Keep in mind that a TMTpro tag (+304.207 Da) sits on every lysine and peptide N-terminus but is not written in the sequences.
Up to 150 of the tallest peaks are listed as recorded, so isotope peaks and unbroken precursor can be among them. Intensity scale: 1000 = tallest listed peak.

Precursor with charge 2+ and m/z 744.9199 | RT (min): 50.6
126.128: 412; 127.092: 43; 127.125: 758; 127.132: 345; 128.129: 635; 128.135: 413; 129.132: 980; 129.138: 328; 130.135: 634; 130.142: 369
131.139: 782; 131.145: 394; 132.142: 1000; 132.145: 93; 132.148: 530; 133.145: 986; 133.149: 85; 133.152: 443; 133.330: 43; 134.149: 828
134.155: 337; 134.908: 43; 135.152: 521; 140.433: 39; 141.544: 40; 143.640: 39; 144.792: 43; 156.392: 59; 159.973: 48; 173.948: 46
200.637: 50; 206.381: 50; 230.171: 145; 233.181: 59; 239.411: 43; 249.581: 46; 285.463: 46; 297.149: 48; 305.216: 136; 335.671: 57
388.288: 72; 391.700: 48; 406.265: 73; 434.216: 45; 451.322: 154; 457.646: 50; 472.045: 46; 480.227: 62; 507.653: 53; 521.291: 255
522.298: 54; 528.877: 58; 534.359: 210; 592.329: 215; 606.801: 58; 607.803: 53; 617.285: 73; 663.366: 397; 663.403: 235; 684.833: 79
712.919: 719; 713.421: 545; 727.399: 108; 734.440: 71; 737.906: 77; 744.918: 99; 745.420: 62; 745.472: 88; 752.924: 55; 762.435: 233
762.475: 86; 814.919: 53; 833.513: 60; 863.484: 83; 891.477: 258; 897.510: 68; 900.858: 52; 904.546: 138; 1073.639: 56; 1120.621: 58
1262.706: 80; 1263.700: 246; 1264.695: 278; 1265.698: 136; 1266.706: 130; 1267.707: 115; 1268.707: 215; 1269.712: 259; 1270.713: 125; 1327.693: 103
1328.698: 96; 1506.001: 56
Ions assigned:
* 451.32 = y1
* 727.40 = y3
* 897.51 = y5
* 406.27 = b1
* 521.29 = b2
* 592.33 = b3
* 663.37 = b4
* 762.44 = b5
* 891.48 = b6
* 534.36 = y2-CH4SO
* 663.40 = y3-CH4SO
* 762.48 = y4-CH4SO
* 833.51 = y5-CH4SO
* 904.55 = y6-CH4SO
* 734.44 = a5
* 863.48 = a6
* 712.92 = parent-CH4SO++
* 744.92 = parent++
* 305.22 = tag ion
* 126.13 = reporter ion
* 127.13 = reporter ion
* 127.13 = reporter ion
* 128.13 = reporter ion
* 128.14 = reporter ion
* 129.13 = reporter ion
* 129.14 = reporter ion
* 130.14 = reporter ion
* 130.14 = reporter ion
* 131.14 = reporter ion
* 131.15 = reporter ion
* 132.14 = reporter ion
* 132.15 = reporter ion
* 132.15 = reporter ion
* 133.15 = reporter ion
* 133.15 = reporter ion
* 133.15 = reporter ion
* 134.15 = reporter ion
* 134.16 = reporter ion
* 135.15 = reporter ion
* 522.30 = b2 M+1
* 713.42 = parent-CH4SO++ M+1
* 745.42 = parent++ M+1
Ranking: {"TDAAVEM[Oxidation]K": "very high"}
Modifications: oxidation on M7; Chemical formula: C51[13C]14H111N11[15N]4O21S; Monoisotopic mass: 1487.8151 Da; Share of listed intensity explained: 79%; Bonds covered: 7 of 7; Source protein: Drebrin (Dbn1, Q9QXS6); Protein positions: 166-173; Taxon: Mus musculus; Observed mass: 1487.825 Da; Order taken from the database: none

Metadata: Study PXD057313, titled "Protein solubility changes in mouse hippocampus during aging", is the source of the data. Sample: Mus musculus. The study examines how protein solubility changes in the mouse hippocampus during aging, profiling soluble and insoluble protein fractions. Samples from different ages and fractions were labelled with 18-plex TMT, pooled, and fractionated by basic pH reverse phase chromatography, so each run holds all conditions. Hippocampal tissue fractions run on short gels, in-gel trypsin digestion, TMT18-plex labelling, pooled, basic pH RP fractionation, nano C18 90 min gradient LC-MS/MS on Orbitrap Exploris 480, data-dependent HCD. Sample conditions: run type: fraction series; material: hippocampus; fraction: 34. Proteins were digested with trypsin. Run on Orbitrap Exploris 480, fragmented with HCD.